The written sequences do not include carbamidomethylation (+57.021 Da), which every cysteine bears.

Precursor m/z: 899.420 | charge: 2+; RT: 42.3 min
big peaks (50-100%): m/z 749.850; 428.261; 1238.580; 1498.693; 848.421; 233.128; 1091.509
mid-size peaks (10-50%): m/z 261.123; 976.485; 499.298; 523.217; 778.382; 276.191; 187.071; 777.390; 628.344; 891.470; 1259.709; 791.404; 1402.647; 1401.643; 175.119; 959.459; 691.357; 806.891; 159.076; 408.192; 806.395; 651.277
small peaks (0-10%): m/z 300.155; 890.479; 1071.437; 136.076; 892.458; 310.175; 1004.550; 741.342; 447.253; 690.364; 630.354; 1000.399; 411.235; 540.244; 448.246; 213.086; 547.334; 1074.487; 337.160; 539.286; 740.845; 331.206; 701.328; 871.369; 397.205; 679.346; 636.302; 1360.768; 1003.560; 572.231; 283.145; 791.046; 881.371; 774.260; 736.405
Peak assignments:
- 175.119: y1
- 331.206: y3
- 428.261: y4
- 499.298: y5
- 628.344: y6
- 791.404: y7
- 848.421: y8
- 976.485: y9
- 1091.509: y10
- 1238.580: y11
- 1401.643: y12
- 701.328: y12^2+
- 1498.693: y13
- 749.850: y13^2+
- 806.395: y14^2+
- 187.071: b2
- 300.155: b3
- 397.205: b4
- 411.235: y4-NH3
- 959.459: y9-NH3
- 1074.487: y10-NH3
- 740.845: y13-H2O^2+
- 741.342: y13-NH3^2+
- 159.076: a2
- 233.128: internal PY-CO
- 261.123: internal PY
- 408.192: internal PYF
- 523.217: internal PYFD
- 651.277: internal PYFDQ
- 136.076: Imm-Y
- 806.891: y14^2+ iso1
- 1402.647: y12 iso1
Call: DALPYFDQGYEAPGVR
How sure: probable, 90%
Mods: none
Calculated monoisotopic mass: 1796.8370 Da
Share of listed intensity explained: 75%
Bond coverage: 13 of 15
Taxon: Homo sapiens
Observed mass: 1796.825 Da

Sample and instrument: Material from Homo sapiens was analysed. Fragmented by HCD.